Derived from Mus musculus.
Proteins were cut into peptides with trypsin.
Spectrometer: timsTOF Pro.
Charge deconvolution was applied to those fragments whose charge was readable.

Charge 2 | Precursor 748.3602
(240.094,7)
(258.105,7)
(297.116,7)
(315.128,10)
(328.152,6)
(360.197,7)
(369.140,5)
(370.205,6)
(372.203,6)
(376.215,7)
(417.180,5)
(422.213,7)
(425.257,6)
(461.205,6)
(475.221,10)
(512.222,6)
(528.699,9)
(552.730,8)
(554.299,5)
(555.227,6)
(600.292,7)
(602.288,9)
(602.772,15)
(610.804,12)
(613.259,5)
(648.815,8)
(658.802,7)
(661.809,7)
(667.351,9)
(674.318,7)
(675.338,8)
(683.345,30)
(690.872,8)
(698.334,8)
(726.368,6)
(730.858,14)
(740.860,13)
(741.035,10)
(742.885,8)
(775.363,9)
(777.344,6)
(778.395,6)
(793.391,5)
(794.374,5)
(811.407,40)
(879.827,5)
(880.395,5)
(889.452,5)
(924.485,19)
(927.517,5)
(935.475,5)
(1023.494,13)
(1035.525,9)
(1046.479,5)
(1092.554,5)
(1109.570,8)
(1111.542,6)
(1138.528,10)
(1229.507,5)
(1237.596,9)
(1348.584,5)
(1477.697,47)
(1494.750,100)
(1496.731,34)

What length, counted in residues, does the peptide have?
12 residues in total.

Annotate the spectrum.
y3 = 425.257; y4 = 554.299; y5 = 683.345; y6 = 811.407; y7 = 924.485; y9 = 1109.570; y6-H2O = 793.391; y6-NH3 = 794.374; y8-NH3 = 1035.525; y9-NH3 = 1092.554; y10-NH3^2+ = 610.804; y11-NH3^2+ = 675.338; b3-H2O = 369.140; internal EQG-H2O = 297.116; internal EQG = 315.128; internal QLQ = 370.205

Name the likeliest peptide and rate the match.
* EEQGQLQEELHR, probability 99%

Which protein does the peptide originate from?
Coiled-coil domain-containing protein 136 (Ccdc136, Q3TVA9), residues 574 to 585.